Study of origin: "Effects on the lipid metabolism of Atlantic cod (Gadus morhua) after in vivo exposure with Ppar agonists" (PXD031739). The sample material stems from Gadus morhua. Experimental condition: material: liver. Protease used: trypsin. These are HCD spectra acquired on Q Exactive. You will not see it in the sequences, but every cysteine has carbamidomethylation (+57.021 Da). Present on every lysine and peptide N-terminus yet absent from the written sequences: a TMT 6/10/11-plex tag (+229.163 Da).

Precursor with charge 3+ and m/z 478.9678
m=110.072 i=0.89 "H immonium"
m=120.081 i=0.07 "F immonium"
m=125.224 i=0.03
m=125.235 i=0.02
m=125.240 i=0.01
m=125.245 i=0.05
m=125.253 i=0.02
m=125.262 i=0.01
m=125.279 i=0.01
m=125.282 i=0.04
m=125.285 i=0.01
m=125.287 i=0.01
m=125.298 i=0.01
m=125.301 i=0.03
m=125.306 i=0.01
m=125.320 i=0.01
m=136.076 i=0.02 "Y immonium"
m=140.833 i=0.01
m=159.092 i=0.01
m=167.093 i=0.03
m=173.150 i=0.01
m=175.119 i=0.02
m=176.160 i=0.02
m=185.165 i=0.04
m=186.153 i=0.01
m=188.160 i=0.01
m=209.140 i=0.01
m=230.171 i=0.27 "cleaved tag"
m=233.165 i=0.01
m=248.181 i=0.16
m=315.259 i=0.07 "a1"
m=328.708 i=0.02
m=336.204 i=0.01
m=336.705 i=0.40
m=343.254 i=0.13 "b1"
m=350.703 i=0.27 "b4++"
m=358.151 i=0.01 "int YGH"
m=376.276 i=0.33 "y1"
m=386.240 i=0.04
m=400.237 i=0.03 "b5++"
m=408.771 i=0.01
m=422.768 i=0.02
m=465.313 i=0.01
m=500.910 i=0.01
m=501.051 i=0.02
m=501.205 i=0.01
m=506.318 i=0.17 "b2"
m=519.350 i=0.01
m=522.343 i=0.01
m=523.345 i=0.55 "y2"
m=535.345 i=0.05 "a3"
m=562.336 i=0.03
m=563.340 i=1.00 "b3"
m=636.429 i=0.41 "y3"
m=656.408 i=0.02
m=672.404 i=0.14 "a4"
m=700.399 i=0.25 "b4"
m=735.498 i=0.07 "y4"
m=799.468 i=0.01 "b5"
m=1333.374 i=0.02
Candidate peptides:
#1 LYGHVLFK (prob. 0.99)
Molecular formula: C65[13C]8H113N13[15N]2O14; Precursor error: +1.1 ppm; Matched intensity: 78%; Bonds covered: 7 of 7; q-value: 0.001; Species: Gadus morhua; Order not shown by the fragments: none